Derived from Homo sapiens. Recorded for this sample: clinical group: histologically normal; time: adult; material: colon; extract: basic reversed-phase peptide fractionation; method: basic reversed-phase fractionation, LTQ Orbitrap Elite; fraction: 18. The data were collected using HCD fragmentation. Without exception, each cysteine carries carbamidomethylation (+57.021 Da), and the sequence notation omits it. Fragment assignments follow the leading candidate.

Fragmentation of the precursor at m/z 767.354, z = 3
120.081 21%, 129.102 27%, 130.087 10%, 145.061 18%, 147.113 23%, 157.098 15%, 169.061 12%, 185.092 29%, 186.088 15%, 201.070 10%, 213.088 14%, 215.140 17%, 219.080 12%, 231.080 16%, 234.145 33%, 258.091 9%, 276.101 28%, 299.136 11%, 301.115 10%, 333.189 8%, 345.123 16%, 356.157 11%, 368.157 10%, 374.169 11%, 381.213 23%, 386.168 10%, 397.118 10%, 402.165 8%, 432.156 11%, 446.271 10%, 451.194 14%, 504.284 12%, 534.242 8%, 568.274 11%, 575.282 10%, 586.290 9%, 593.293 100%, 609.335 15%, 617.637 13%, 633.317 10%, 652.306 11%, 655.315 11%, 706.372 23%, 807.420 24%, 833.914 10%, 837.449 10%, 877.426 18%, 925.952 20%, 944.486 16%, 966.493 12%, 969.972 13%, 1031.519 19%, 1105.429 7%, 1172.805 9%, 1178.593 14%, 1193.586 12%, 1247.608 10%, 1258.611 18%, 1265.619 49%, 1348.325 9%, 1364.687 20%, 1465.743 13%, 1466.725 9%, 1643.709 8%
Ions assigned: 147.113 -> y1; 234.145 -> y2; 381.213 -> y3; 593.293 -> y5; 706.372 -> y6; 807.420 -> y7; 944.486 -> y8; 1031.519 -> y9; 1178.593 -> y10; 1265.619 -> y11; 633.317 -> y11++; 1364.687 -> y12; 1465.743 -> y13; 833.914 -> y16++; 877.426 -> y17++; 925.952 -> y18++; 145.061 -> b2; 276.101 -> b3; 129.102 -> y1-H2O; 130.087 -> y1-NH3; 575.282 -> y5-H2O; 1247.608 -> y11-H2O; 258.091 -> b3-H2O; 345.123 -> b4-H2O; 432.156 -> b5-H2O; 157.098 -> int(SP-CO); 185.092 -> int(SP); 201.070 -> int(MS-H2O); 213.088 -> int(PD); 215.140 -> int(TL); 219.080 -> int(MS); 299.136 -> int(PSGG); 386.168 -> int(PSGGS); 120.081 -> imm(F)
Peptide: SGMSSPSGGSTVSFSHTLPDFSK (0.99)
Mods: none
Chemical formula: C98H150N26O36S
Calculated mass: 2299.0427 Da
Backbone bonds with an ion: 17 of 22
Organism: Homo sapiens
Measured neutral mass: 2299.040 Da